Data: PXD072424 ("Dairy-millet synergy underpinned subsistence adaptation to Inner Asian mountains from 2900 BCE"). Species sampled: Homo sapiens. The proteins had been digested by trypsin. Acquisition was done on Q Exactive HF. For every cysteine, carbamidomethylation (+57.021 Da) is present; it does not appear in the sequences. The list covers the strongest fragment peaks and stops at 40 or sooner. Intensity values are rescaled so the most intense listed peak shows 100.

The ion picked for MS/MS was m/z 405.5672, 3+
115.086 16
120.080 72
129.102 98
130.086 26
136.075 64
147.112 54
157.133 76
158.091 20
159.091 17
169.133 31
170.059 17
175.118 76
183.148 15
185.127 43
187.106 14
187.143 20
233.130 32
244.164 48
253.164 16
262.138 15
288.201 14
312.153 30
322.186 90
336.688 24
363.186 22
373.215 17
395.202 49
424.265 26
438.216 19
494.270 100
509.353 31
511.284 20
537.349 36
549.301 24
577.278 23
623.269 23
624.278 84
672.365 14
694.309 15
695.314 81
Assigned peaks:
m/z 136.075: immonium Y
m/z 158.091: y1-NH3
m/z 175.118: y1
m/z 312.153: int PVD
m/z 395.202: y3
m/z 494.270: y4
m/z 511.284: b5
Candidate: AKPVDPIVGYR - favoured
Observed mass: 1213.680 Da